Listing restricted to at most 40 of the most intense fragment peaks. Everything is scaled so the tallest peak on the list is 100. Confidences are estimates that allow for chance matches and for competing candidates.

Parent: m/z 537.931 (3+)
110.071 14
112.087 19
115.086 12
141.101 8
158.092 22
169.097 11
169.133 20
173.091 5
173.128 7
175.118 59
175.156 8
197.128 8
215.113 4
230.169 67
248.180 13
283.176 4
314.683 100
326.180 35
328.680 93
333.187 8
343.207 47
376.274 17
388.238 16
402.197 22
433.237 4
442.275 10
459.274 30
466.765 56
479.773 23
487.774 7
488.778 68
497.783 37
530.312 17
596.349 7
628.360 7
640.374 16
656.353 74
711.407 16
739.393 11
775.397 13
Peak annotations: b6-H3PO4 (656.353) | cleaved tag (230.169) | y1 (175.118) | y3 (343.207) | y3-NH3 (326.180) | b3 (459.274) | y1-NH3 (158.092) | Imm-R-NH3 (112.087) | b4 (530.312) | y6 (640.374) | y7 (711.407) | b2 (388.238) | y4 (442.275)
Likeliest peptide: [TMT6plex]-SAAAS[Phospho]GM[Oxidation]ATPVPAR
Confidence: secure
Elemental formula: C61[13C]4H112N18[15N]O24PS | Theoretical neutral mass: 1610.7690 Da | Matched intensity: 42% | Bond coverage: 8 of 13 | Protein: Cyclic nucleotide-binding domain-containing protein (CHLRE_16g674550v5, A0A2K3CVH6) | Taxon: Chlamydomonas reinhardtii | Order taken from the database: S1-A2, S5-M7, T9-P10, P12-A13

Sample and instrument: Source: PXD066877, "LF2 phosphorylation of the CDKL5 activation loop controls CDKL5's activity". The sample was prepared from Chlamydomonas reinhardtii. Flagella proteins separated by SDS-PAGE, in-gel trypsin digestion, TMT 6-plex labelling, high-pH reversed-phase fractionation (8 fractions) or Fe-NTA phosphopeptide enrichment; nanoLC C18 on Q Exactive Plus or Orbitrap Fusion. The sample: method: TMT 6-plex, Q Exactive Plus. The protease used was trypsin. Ion dissociation was performed by HCD.